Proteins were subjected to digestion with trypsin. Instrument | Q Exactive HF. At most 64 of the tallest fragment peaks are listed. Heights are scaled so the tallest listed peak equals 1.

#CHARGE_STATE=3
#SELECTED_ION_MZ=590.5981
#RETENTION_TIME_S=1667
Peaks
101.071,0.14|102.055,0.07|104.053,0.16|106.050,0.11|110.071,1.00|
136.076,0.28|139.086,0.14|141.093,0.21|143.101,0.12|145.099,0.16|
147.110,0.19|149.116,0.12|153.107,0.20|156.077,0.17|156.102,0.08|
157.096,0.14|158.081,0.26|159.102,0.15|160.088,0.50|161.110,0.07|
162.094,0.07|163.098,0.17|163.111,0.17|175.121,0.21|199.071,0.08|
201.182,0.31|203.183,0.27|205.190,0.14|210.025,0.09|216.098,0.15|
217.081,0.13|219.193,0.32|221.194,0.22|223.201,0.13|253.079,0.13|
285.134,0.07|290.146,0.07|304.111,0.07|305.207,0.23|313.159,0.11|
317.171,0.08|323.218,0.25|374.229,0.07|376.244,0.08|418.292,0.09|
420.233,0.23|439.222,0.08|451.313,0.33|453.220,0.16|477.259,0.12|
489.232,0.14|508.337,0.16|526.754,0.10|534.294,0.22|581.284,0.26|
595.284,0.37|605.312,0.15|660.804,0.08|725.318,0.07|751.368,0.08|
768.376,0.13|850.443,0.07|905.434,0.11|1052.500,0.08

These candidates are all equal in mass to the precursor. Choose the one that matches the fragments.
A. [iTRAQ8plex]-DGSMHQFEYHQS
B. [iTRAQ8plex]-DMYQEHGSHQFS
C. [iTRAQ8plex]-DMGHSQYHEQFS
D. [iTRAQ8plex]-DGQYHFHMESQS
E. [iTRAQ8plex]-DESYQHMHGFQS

The answer is D. Match counts for b and y ions: 3 for A, 2 for B, 2 for C, 12 for D and 2 for E.

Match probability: 99%
Annotation: 101.071: Q immonium, 102.055: E immonium, 104.053: M immonium, 106.050: y1, 110.071: H immonium, 136.076: Y immonium, 216.098: y2-H2O, 217.081: y2-NH3, 304.111: y3-NH3, 305.207: intact tag, 420.233: b1, 453.220: b5 2+, 477.259: b2, 526.754: b6 2+, 595.284: b7 2+, 605.312: b3, 660.804: b8 2+, 725.318: b9 2+, 768.376: b4, 905.434: b5, 1052.500: b6